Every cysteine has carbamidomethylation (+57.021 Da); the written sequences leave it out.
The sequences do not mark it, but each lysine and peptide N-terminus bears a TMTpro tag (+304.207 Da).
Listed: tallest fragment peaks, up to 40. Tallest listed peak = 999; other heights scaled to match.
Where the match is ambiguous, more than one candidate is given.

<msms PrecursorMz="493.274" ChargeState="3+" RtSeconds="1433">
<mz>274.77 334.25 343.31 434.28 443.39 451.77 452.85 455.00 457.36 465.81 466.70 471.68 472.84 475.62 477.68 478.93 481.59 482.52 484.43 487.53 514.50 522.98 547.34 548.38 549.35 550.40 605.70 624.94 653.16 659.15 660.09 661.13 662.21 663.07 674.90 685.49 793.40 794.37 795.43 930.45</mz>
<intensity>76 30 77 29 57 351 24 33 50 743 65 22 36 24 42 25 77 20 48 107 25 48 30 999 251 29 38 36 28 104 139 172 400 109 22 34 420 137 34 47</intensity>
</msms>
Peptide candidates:
1. ENNMHPK [confident]
Elemental formula: C51[13C]14H106N14[15N]4O18S
Matched intensity: 64%
Bond coverage: 4 of 6
From protein: RAB7A-interacting MON1-CCZ1 complex subunit 1 (RIMOC1, A6NDU8)
Residues: 112-118
Taxon: Homo sapiens
Precursor neutral mass: 1476.800 Da
Order not shown by the fragments: P6-K7
Marked peaks: y(2) 548.38 | y(3) 685.49 | y(6)^2 522.98 | b(3) 662.21 | b(4) 793.40 | y(5)^2 or b(5)^2 465.81 | precursor-H2O^3 487.53 | y(2) 13C 549.35 | b(3) 13C 663.07 | b(4) 13C 794.37

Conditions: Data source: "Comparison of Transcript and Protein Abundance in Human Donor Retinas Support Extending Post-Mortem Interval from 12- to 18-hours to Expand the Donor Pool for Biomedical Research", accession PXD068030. The sample is from Homo sapiens. Sample conditions: material: retina (macular punch inferior to fovea); mixed in multiplex: post-mortem interval 12 h and 18 h, 7 donors; fraction: high pH fraction 22% acetonitrile. The digesting enzyme was trypsin. Spectra were recorded on Orbitrap Eclipse using CID fragmentation. The fragment scans are low resolution (about ±0.5 m/z).